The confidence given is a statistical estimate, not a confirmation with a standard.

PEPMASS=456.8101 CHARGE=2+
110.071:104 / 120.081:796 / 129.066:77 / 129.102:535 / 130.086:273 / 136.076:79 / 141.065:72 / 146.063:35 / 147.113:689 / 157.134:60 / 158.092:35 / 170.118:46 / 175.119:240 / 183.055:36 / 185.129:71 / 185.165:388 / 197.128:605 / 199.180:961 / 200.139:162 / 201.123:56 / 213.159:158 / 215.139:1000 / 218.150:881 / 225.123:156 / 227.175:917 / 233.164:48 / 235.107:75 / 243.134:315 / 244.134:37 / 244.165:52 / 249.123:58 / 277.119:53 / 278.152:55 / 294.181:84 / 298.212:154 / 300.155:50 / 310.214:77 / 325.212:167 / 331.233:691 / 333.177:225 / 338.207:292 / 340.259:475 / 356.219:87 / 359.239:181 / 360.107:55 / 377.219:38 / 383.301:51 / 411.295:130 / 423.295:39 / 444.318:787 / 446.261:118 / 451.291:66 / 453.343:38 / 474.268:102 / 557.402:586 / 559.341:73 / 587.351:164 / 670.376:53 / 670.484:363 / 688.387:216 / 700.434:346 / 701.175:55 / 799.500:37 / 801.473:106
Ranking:
  ELLLLLAK: low
  ELLLILAK: low
Annotated peaks for the first candidate:
* 129.10 = y1-H2O
* 130.09 = y1-NH3
* 147.11 = y1
* 157.13 = LA-CO internal
* 185.13 = LA internal
* 199.18 = LL-CO internal
* 200.14 = y2-H2O
* 201.12 = y2-NH3
* 215.14 = a2
* 218.15 = y2
* 225.12 = b2-H2O
* 227.18 = LL internal
* 243.13 = b2
* 298.21 = LLA internal
* 331.23 = y3
* 338.21 = b3-H2O
* 340.26 = LLL internal
* 356.22 = b3
* 411.30 = LLLA internal
* 444.32 = y4
* 451.29 = b4-H2O
* 453.34 = LLLL internal
* 557.40 = y5
* 670.48 = y6

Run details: Species listed for the study: Spodoptera frugiperda and Trichoplusia ni. Protein cleavage by trypsin. Multiply charged fragments may be listed at their singly charged m/z, since the data were charge-deconvoluted.